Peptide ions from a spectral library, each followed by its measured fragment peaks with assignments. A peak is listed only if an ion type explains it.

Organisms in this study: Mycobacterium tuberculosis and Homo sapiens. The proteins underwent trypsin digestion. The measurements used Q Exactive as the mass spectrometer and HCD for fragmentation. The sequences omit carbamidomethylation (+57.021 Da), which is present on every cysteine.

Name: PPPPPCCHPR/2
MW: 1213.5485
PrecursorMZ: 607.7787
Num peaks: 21
110.071 76 immonium H
112.087 4 immonium R-NH3
158.092 8 y1-NH3
167.117 17 a2
175.118 30 y1
195.112 20 b2
272.171 7 y2
413.674 39 y6 2+
462.201 100 y7 2+
510.728 43 y8 2+
559.254 29 y9 2+
569.259 4 y4
652.229 3 internal PPCCH
729.291 5 y5
749.280 3 internal PPPCCH
826.344 39 y6
906.362 3 y7-NH3
923.393 49 y7
1003.425 3 y8-NH3
1020.447 65 y8
1117.493 5 y9
Reliability: high, 99%

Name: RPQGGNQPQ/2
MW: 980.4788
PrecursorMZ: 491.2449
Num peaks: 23
101.071 5 immonium Q
112.087 3 immonium R-NH3
130.050 11 y1-NH3
147.076 41 y1
226.118 5 y2-H2O
227.102 12 y2-NH3
237.134 4 b2-NH3
244.129 100 y2
254.161 13 b2
305.656 5 b6 2+
361.171 3 b7-NH3 2+
369.685 5 b7 2+
382.220 6 b3
418.207 5 b8 2+
496.263 6 b5
582.312 7 a6
592.297 2 b6-H2O
593.277 3 b6-NH3
610.304 29 b6
710.368 67 a7
720.353 3 b7-H2O
721.336 14 b7-NH3
738.362 51 b7
Reliability: high, 99%